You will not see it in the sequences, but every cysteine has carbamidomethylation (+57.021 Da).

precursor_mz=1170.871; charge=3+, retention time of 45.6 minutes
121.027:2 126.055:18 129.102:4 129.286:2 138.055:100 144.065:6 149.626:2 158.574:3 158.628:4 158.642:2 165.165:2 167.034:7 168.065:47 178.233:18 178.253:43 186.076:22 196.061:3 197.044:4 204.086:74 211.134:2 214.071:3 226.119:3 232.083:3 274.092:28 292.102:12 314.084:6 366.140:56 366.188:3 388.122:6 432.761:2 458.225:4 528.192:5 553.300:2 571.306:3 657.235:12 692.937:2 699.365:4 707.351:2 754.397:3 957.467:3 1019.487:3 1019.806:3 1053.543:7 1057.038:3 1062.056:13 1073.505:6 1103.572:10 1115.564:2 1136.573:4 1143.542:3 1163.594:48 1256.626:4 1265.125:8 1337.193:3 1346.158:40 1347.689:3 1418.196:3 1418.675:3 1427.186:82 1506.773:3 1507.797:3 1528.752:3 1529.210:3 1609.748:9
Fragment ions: y1-H2O (129.102) | ox HexNAc fragment (138.055) | ox HexNAc fragment (144.065) | ox HexNAc-2H2O (168.065) | ox HexNAc-H2O (186.076) | ox HexNAc (204.086) | ox NeuAc-H2O (274.092) | ox NeuAc (292.102) | ox HexHexNAc (366.140) | b4 (458.225) | ox Hex2HexNAc (528.192) | b5-H2O (553.300) | b5 (571.306) | ox HexHexNAcNeuAc (657.235) | b6 (699.365) | y6 (754.397) | Y0^2+ (1062.056) | b10 (1143.542) | Y1^2+ (1163.594) | b11 (1256.626) | Y2^2+ (1265.125) | Y3^2+ (1346.158) | Y4^2+ (1427.186) | b13 (1506.773)
Leading candidate: VDKDLQSLEDILHQVEN[Glycan:HexNAc3Hex3NeuAc1]K with an M+1 precursor (prob. 90%)
Modifications: an N-glycan of composition HexNAc3Hex3NeuAc1 on N17; Elemental formula: C144H237N29O71; Explained intensity: 73%; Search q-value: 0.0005; Source protein: Fibrinogen gamma chain (FGG, P02679); Protein positions: 62-79; Organism: Homo sapiens; Precursor neutral mass: 3509.591 Da (M+1 peak); Order not shown by the fragments: V1-D4, S7-D10, Q14-K18

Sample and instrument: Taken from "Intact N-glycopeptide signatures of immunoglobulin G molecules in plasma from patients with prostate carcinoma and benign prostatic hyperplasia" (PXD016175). Species of origin: Homo sapiens. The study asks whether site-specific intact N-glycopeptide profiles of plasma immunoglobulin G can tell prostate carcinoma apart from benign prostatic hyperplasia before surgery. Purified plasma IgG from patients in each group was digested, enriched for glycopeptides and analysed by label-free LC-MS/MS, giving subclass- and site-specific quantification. The sample: material: blood plasma, purified IgG; clinical group: prostate carcinoma; extract: HILIC N-glycopeptide enrichment. The proteins underwent trypsin digestion. Spectra were acquired by HCD fragmentation; the instrument was Orbitrap Fusion Lumos.